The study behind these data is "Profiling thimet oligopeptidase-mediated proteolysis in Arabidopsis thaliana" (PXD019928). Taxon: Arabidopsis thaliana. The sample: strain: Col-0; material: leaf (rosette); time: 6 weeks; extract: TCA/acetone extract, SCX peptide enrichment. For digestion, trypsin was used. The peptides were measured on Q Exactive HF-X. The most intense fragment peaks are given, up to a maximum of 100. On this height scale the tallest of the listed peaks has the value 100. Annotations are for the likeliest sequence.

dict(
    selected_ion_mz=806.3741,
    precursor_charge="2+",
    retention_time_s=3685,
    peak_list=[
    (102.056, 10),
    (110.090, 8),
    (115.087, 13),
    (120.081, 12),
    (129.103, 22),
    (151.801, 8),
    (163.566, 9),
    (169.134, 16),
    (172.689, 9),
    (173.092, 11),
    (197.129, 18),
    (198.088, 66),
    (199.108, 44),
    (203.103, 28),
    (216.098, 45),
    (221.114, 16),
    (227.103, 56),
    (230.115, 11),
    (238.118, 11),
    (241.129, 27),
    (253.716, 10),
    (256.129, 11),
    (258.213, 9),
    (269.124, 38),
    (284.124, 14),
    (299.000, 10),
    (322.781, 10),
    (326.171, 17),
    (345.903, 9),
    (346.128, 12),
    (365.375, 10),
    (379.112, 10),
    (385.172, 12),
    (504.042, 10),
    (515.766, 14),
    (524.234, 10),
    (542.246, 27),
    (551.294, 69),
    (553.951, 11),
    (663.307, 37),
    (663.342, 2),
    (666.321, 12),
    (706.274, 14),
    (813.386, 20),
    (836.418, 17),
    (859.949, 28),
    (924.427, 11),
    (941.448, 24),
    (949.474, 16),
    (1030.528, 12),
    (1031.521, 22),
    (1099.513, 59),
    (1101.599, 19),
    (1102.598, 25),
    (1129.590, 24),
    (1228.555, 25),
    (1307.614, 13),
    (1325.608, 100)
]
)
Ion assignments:
* 1325.61 = y11
* 551.29 = y4
* 198.09 = b3-H2O
* 1099.51 = y9
* 227.10 = int. PE
* 216.10 = b3
* 199.11 = int. PE-CO
* 269.12 = b4-H2O
* 663.31 = y11 2+
* 1228.56 = y10
* 941.45 = y7
* 813.39 = y6
* 284.12 = int. PEG
* 120.08 = imm F
* 666.32 = y5
* 385.17 = int. SAPE
* 256.13 = int. SAP
* 238.12 = int. SAP-H2O
* 924.43 = y7-NH3
* 230.12 = int. TQ
* 102.06 = imm E
Shortlist:
1) AGSAPEGTQFDTRQF (firm)
Theoretical neutral mass: 1610.7325 Da | Matched intensity: 56% | Cleavages seen: 8 of 14 | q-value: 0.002 | Order taken from the database: A1-S3, G7-T8, T12-F15